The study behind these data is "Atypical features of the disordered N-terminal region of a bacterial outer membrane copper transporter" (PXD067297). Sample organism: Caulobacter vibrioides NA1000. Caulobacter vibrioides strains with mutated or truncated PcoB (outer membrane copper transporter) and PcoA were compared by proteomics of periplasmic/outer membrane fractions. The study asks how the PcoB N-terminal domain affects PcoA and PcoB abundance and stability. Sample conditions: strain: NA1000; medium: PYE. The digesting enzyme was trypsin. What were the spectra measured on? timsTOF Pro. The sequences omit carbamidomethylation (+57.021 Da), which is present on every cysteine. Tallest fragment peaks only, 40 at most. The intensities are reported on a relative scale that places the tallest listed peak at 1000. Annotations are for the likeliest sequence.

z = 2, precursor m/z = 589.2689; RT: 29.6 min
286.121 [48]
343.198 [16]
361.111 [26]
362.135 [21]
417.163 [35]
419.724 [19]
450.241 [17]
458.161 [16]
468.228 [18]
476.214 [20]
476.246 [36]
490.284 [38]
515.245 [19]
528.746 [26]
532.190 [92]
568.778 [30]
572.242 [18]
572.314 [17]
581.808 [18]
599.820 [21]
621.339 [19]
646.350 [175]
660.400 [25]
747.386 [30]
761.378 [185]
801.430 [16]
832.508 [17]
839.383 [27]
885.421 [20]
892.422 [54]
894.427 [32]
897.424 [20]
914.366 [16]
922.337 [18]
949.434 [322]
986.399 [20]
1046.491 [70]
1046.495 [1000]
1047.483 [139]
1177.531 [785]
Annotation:
m/z 476.25: y4
m/z 646.35: y6
m/z 761.38: y7
m/z 892.42: y8
m/z 949.43: y9
m/z 1046.50: y10
m/z 286.12: b3
m/z 417.16: b4
m/z 532.19: b5
m/z 1177.53: precursor
Assignment: MPGMDGLEATR (99%)
Molecular formula: C47H80N14O17S2
Theoretical neutral mass: 1176.5267 Da
Intensity explained: 77%
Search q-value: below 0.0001
Organism: Caulobacter vibrioides
Precursor neutral mass: 1176.523 Da
Residues whose order the peaks leave open: G6-L7, E8-R11